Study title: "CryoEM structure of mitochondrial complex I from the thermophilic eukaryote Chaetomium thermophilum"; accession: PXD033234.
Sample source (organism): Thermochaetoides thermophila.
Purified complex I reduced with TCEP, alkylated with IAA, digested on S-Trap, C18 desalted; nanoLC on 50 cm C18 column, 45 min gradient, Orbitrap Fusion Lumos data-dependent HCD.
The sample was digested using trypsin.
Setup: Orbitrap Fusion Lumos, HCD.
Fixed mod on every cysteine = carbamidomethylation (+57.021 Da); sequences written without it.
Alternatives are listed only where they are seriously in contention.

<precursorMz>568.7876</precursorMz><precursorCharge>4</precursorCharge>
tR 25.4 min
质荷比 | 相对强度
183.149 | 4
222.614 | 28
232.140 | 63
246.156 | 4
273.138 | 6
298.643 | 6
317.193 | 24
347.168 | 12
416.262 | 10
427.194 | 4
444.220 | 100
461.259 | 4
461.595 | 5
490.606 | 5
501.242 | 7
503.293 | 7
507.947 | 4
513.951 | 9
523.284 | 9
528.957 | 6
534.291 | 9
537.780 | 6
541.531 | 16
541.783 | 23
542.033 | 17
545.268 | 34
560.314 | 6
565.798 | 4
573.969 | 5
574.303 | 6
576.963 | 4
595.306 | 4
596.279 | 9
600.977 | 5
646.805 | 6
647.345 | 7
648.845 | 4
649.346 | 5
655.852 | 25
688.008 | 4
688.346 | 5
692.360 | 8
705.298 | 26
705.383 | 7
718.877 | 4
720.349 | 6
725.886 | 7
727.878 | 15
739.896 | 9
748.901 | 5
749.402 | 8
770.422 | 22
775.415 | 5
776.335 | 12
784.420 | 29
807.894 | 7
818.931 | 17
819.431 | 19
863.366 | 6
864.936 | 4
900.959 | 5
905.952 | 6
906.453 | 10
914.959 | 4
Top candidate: IPFRPGRQDKDVSACTPDGR
Estimated confidence: 99%
Also possible: none
Mods: only the fixed ones; Precursor error: +1.5 ppm; Explained intensity: 56%; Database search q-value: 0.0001; Protein: Peroxidase (CTHT_0054130, G0SBM7); Observed mass: 2271.121 Da; Order not shown by the fragments: P2-D9, K10-D11, G19-R20
Fragment ions: 232.140: y2 +GR | 347.168: y3 +D | 444.220: y4 +P | 222.614: y4²⁺ | 545.268: y5 +T | 273.138: y5²⁺ | 705.298: y6 +C | 776.335: y7 +A | 863.366: y8 +S | 720.349: y19³⁺ | 534.291: b9²⁺ | 655.852: b11²⁺ +KD | 705.383: b12²⁺ +V | 748.901: b13²⁺ +S | 784.420: b14²⁺ +A | 523.284: b14³⁺ | 914.959: b16²⁺ +CT | 427.194: y4-NH3 | 739.896: b13-H2O²⁺ | 775.415: b14-H2O²⁺ | 905.952: b16-H2O²⁺ | 906.453: b16-NH3²⁺ | 183.149: a2 | 749.402: b13²⁺ 13C